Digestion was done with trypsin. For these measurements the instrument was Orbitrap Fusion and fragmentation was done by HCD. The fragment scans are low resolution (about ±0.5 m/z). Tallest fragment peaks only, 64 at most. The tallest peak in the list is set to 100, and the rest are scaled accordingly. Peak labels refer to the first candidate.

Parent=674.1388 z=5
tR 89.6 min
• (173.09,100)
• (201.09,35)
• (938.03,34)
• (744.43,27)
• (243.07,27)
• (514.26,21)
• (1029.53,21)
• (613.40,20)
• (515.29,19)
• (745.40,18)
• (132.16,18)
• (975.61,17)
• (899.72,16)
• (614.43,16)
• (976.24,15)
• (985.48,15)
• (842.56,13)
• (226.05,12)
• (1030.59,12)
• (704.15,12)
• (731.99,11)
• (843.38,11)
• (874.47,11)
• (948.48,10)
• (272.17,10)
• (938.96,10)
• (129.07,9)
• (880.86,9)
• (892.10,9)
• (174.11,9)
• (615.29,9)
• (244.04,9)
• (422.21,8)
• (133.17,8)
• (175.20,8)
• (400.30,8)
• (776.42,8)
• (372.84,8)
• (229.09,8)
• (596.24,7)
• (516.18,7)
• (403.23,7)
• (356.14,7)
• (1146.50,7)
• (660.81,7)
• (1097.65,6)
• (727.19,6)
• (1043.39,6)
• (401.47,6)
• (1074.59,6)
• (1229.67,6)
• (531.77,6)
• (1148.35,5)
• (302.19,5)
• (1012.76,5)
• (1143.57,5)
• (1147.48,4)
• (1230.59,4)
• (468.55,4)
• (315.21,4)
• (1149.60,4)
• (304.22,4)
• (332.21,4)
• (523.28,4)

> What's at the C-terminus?
Arginine, written R.

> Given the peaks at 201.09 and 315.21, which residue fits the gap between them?
Measured gap 114.12 versus residue mass 114.04: a match to asparagine (N).

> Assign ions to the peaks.
272.17: y2 | 400.30: y3 | 514.26: y4 | 613.40: y5 | 744.43: y6 | 372.84: y6^2 | 1029.53: y9 | 1229.67: y11 | 899.72: y23^3 | 938.03: y24^3 | 975.61: y25^3 | 201.09: b2 | 315.21: b3 | 948.48: b16^2 | 173.09: a2 | 422.21: y7^2 or b8^2 | 1030.59: y9 isotope | 1230.59: y11 isotope

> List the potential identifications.
TVNQIDGDFDDYKREVLESLGEVMVNKPR
Posterior probability: 99%
Also possible: none close

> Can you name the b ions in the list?
b2, b3 and b16.

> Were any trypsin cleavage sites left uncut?
Yes: after K13 and R14 (2 in all).

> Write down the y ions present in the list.
y2, y3, y4, y5, y6, y9, y11, y23, y24 and y25.

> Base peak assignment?
The peak at m/z 173.09 is assigned to a2, which represents the first 2 residues (TV), charge 1+, minus CO.